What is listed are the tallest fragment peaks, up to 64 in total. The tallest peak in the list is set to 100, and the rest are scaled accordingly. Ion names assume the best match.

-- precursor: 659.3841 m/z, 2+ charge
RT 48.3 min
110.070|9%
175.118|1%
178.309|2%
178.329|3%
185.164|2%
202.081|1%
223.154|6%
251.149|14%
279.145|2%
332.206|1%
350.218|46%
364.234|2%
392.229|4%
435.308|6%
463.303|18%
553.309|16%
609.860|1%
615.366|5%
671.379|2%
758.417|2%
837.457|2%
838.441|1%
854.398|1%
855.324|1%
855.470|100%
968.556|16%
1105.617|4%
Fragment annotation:
110.070  Imm-H
175.118  y1
185.164  a2
223.154  internal IH-CO
251.149  internal IH
332.206  b3-H2O
350.218  b3
364.234  internal IHL
435.308  a4
463.303  b4
553.309  y10^2+
609.860  y11^2+
671.379  y6
758.417  y7
837.457  y8-H2O
838.441  y8-NH3
855.470  y8
968.556  y9
1105.617  y10
Peptide call: VIHLPSPVTAQR
Confidence in the match: 99%
Chemical formula: C59H100N18O16; Theoretical neutral mass: 1316.7565 Da; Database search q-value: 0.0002; Precursor neutral mass: 1316.754 Da; Cleavage: one end was not made by the enzyme; Order taken from the database: P7-Q11

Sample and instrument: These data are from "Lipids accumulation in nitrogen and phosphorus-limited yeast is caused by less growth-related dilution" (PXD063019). Organisms in this study: Yarrowia lipolytica and Rhodotorula toruloides. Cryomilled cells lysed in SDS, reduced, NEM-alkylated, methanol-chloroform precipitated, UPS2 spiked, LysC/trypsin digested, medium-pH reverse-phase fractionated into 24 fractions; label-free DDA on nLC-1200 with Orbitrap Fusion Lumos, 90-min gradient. The sample: strain: IFO0880; material: cells; method: label-free data-dependent acquisition, Orbitrap Fusion Lumos. Enzyme used for proteolysis: trypsin. How were the ions fragmented? By HCD.